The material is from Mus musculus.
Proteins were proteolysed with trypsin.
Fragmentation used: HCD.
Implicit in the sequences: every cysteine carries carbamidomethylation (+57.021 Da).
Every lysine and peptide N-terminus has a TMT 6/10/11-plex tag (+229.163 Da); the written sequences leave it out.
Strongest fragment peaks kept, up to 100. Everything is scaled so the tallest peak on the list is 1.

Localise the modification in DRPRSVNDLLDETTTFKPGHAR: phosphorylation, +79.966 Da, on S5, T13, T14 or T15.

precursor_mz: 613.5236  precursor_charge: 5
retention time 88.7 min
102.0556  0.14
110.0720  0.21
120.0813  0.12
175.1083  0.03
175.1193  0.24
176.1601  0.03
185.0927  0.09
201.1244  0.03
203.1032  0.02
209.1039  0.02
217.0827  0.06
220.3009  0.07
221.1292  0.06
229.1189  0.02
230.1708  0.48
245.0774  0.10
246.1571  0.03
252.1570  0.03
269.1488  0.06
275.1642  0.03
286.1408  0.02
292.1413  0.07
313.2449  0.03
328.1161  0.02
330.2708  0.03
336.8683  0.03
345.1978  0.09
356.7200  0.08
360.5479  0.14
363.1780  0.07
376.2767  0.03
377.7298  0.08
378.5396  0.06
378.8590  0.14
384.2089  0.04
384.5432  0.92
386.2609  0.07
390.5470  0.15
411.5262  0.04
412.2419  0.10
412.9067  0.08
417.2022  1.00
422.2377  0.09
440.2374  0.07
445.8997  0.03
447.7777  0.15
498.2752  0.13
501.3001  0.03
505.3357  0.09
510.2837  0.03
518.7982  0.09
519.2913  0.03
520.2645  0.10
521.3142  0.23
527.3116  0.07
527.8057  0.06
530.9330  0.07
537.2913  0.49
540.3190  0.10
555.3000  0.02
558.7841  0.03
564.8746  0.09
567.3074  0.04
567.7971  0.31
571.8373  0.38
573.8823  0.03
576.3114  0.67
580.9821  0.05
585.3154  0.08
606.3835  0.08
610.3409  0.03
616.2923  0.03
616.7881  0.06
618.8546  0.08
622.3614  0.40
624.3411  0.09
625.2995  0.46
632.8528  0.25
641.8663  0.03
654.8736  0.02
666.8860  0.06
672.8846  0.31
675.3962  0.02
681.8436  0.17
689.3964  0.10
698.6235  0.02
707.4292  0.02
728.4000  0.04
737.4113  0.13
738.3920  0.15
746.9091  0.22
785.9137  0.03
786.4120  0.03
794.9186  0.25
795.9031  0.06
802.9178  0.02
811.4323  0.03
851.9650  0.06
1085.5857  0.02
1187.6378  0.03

Take b8 3+ at 417.2022, b8 2+ at 625.2995 and y10 2+ at 672.8846: this evidence fits S5 and not T13. Placement on S5 fits b8 3+ at 417.2022, y9 2+ at 622.3614 and b8 2+ at 625.2995; placement on T14 does not. Localization to S5 is in line with b8 3+ at 417.2022, y9 2+ at 622.3614 and b8 2+ at 625.2995; localization to T15 is not. The modification is located at S5, i.e. DRPRS(ph)VNDLLDETTTFKPGHAR.

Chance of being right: 0.99
Assignments:
Imm-E 102.0556
Imm-H 110.0720
Imm-F 120.0813
int. TT-CO 175.1083
y1 175.1193
int. TT-H2O 185.0927
int. DL-CO 201.1244
int. TT 203.1032
int. HA 209.1039
int. DE-CO 217.0827
int. DL 229.1189
intact tag 230.1708
int. DE 245.0774
y2 246.1571
b4 3+ 252.1570
y5 2+ 269.1488
int. PGH 292.1413
b1 345.1978
int. PGHA 363.1780
b4 2+ 377.7298
b7 3+ 378.8590
b5-H3PO4 2+ 412.2419
b8 3+ 417.2022
y4 440.2374
y6 2+ 447.7777
b2 501.3001
int. FK 505.3357
b7-H3PO4 2+ 518.7982
y5-NH3 520.2645
y7 2+ 521.3142
b11 3+ 530.9330
y5 537.2913
b7-H2O 2+ 558.7841
y8 2+ 571.8373
b8-H3PO4 2+ 576.3114
int. TFK 606.3835
b8-H2O 2+ 616.2923
b8-NH3 2+ 616.7881
y9 2+ 622.3614
b8 2+ 625.2995
b9-H3PO4 2+ 632.8528
y10 2+ 672.8846
b9 2+ 681.8436
b10-H3PO4 2+ 689.3964
int. TTFK 707.4292
y11-H2O 2+ 728.4000
y11 2+ 737.4113
b11-H3PO4 2+ 746.9091
y12-H2O 2+ 785.9137
y12-NH3 2+ 786.4120
y12 2+ 794.9186
b11 2+ 795.9031
b12-H3PO4 2+ 811.4323